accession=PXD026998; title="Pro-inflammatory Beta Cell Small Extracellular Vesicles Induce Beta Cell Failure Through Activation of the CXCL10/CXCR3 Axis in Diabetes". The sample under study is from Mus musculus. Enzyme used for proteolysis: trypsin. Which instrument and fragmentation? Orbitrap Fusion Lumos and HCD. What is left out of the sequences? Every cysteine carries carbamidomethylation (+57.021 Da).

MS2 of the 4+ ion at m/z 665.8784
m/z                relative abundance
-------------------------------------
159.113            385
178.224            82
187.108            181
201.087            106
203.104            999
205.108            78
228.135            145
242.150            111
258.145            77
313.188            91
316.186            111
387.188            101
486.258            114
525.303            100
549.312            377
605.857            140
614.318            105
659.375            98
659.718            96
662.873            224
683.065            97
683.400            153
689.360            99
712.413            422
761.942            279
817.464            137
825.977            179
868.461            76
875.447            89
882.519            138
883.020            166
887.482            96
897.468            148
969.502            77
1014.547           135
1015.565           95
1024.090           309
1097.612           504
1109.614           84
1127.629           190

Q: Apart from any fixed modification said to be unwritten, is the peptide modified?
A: The answer is no.

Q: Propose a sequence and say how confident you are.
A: SVAEVQPSVLQVVNLPLVERPVCK
Confidence in the match: very high, 99%

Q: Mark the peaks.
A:
a2: 159.113
b2: 187.108
AE internal: 201.087
VQ internal: 228.135
LQ internal: 242.150
b3: 258.145
VVN internal: 313.188
b4: 387.188
b5: 486.258
PSVLQ internal: 525.303
y9++: 549.312
y10++: 605.857
b6: 614.318
y5: 659.375
y11++: 662.873
y18+++: 683.065
y18+++ isotope: 683.400
y12++: 712.413
y13++: 761.942
y14-NH3++: 817.464
y14++: 825.977
y15++: 882.519
y15++ isotope: 883.020
y7: 887.482
b9: 897.468
y18-NH3++: 1015.565
y18++: 1024.090
y9: 1097.612